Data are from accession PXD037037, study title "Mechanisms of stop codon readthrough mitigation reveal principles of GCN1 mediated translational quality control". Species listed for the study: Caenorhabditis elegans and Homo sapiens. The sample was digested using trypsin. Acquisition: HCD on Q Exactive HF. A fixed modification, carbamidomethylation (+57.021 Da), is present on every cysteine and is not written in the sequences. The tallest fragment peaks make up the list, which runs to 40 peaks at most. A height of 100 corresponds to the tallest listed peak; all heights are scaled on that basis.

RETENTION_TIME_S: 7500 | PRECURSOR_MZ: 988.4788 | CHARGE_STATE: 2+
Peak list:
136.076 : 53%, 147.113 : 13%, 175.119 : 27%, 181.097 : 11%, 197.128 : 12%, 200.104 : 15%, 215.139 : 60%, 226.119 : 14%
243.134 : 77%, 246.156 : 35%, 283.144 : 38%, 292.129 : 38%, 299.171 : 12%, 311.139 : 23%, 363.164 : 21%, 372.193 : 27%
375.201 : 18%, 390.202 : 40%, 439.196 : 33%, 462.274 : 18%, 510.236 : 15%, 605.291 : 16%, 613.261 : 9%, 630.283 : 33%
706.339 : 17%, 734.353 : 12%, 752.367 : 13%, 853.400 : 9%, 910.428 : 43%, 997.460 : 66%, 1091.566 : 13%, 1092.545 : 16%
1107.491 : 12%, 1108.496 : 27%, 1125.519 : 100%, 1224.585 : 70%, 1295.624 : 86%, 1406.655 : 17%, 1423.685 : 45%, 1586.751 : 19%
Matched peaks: Imm-Y = 136.076; y1 = 175.119; QA internal = 200.104; a2 = 215.139; b2 = 243.134; y2 = 246.156; FY-CO internal = 283.144; YQ internal = 292.129; QAV internal = 299.171; FY internal = 311.139; YQA internal = 363.164; b3-H2O = 372.193; y3 = 375.201; b3 = 390.202; FYQ internal = 439.196; FYQA internal = 510.236; y5 = 605.291; y6 = 706.339; b6-H2O = 734.353; b6 = 752.367; y7 = 853.400; y8 = 910.428; y9 = 997.460; y10-NH3 = 1108.496; y10 = 1125.519; y11 = 1224.585; y12 = 1295.624; y13-NH3 = 1406.655; y13 = 1423.685; y14 = 1586.751
Rank 1: EIFYQAVQSGFTTEEAR - 99%
PTMs: none | Precursor error: +5.4 ppm | Explained intensity: 88% | Backbone bonds with an ion: 14 of 16 | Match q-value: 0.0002 | Protein match: Small ribosomal subunit protein mS31 (mrps-31, Q09261) | Location: 135-151 | Organism: Caenorhabditis elegans | Order not fixed by the main ion series: E1-I2, T13-E14